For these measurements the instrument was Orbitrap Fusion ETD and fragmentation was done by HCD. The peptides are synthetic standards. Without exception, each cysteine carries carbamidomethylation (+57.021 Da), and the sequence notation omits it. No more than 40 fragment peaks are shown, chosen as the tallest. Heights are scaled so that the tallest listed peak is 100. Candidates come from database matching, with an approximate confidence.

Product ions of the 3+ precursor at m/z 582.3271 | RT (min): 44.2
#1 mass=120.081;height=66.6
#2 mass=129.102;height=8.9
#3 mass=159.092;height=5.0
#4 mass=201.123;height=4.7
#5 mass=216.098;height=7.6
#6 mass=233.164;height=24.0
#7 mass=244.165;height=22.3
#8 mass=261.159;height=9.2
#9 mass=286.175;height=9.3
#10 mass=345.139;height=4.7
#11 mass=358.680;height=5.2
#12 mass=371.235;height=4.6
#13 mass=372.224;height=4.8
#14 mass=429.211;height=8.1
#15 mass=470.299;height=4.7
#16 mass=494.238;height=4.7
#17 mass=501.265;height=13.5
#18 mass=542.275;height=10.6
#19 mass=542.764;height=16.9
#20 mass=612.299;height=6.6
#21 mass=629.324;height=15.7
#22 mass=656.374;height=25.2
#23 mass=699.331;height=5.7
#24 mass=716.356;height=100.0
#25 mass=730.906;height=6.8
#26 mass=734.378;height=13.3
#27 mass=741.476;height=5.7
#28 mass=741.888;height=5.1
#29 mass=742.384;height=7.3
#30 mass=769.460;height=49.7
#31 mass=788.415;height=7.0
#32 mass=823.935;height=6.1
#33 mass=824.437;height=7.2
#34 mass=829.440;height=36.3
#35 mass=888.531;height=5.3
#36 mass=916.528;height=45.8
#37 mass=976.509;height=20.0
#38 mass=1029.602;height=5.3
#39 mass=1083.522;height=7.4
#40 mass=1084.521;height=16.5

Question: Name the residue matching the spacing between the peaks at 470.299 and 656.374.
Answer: Difference 186.075, in line with tryptophan (W) (residue mass 186.079).

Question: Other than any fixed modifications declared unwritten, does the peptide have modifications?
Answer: The answer is no.

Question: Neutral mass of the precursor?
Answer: 1743.959 Da = 3 × (m/z − 1.00728).

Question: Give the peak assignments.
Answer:
m/z 244.165: y2 +PK
m/z 372.224: y3 +Q
m/z 501.265: y4 +E
m/z 629.324: y5 +Q
m/z 716.356: y6 +S
m/z 358.680: y6^2+
m/z 829.440: y7 +I
m/z 976.509: y8 +F
m/z 470.299: b4
m/z 656.374: b5 +W
m/z 769.460: b6 +L
m/z 916.528: b7 +F
m/z 1029.602: b8 +I
m/z 129.102: y1-H2O
m/z 612.299: y5-NH3
m/z 699.331: y6-NH3
m/z 888.531: a7
m/z 201.123: internal IS
m/z 216.098: internal SQ
m/z 233.164: internal LF-CO
m/z 261.159: internal LF
m/z 345.139: internal SQE
m/z 429.211: internal LEW
m/z 120.081: imm F
m/z 159.092: imm W

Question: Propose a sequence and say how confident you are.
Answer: KVLEWLFISQEQPK
Probability correct: 99%